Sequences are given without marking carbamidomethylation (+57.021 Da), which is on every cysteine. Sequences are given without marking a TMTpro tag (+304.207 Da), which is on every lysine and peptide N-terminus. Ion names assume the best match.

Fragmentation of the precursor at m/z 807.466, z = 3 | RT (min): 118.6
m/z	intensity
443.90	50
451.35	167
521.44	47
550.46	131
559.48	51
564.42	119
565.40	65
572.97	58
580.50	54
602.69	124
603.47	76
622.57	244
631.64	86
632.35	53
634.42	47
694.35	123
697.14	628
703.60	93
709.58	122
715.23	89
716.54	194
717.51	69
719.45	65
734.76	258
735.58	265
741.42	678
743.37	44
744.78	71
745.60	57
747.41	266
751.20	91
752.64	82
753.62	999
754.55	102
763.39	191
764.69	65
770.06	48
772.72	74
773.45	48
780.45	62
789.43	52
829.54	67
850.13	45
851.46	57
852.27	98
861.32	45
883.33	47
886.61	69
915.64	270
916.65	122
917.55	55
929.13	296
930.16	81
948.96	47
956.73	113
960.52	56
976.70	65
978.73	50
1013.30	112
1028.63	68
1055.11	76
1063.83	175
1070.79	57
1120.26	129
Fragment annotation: y5 or b11-H2O^2+ 622.57 | b11^2+ 631.64 | b12^2+ 697.14 | y6 719.45 | b13^2+ 753.62 | b5 773.45 | b15^2+ 851.46 | b6 886.61 | y8 915.64 | y8 isotope 916.65 | b17^2+ 956.73 | b18^2+ 1013.30 | y9 1028.63 | b19^2+ 1063.83 | b20^2+ 1120.26
Proposed peptide: GAILNISSGSGMLPVPLLTIY (strong)
Chemical formula: C105[13C]7H187N23[15N]2O31S; Backbone bonds with an ion: 10 of 20; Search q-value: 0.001; Protein: Very-long-chain 3-oxoacyl-CoA reductase (HSD17B12, Q53GQ0); Residues: 182-202; Measured neutral mass: 2419.376 Da; Peptide ends: one end was not made by the enzyme; Residues whose order the peaks leave open: G1-N5, S7-G11, P14-V15, P16-L17

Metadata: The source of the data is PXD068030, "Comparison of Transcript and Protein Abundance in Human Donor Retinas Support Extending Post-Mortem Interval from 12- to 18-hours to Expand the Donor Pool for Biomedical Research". Biological source: Homo sapiens. Sample conditions: material: retina (macular punch inferior to fovea); mixed in multiplex: post-mortem interval 12 h and 18 h, 7 donors; fraction: high pH fraction 40% acetonitrile. Protease for the digest: trypsin. Data were collected with CID fragmentation on Orbitrap Eclipse. Fragments were measured at unit resolution, so match them within 0.5 m/z.